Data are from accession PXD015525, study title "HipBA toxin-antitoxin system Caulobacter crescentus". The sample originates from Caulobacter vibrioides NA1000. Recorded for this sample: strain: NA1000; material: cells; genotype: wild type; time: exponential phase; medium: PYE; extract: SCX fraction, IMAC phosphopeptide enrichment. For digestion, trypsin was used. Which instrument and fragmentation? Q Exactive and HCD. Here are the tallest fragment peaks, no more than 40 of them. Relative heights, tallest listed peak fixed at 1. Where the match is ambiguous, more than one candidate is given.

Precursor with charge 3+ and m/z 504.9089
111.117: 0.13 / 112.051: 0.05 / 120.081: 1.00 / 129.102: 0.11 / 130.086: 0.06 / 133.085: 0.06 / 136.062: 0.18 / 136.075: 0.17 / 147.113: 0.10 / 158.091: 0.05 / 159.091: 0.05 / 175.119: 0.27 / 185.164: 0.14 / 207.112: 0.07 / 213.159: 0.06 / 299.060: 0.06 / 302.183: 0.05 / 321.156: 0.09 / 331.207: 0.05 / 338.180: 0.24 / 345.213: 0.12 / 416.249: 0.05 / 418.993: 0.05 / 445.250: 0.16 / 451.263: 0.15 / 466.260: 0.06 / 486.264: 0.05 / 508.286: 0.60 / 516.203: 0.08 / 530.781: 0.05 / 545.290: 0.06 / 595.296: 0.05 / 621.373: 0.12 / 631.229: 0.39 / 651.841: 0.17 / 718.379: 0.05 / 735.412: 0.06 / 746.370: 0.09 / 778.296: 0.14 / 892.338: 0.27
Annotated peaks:
175.119,y1
338.180,y2
451.263,y3
508.286,y4
621.373,y5
735.412,y6
516.203,b4
631.229,b5
778.296,b6
892.338,b7
158.091,y1-17
321.156,y2-17
718.379,y6-17
120.081,immonium F
136.075,immonium Y
Possible sequences:
1. DREDDFNLGIYR [confident]
Mods: none
Molecular formula: C65H97N19O23
Calculated monoisotopic mass: 1511.7005 Da
Precursor mass error: +2.9 ppm
Matched intensity: 64%
Protein match: 3-polyprenyl-4-hydroxybenzoate decarboxylase (CCNA_00315, A0A0H3C3A6)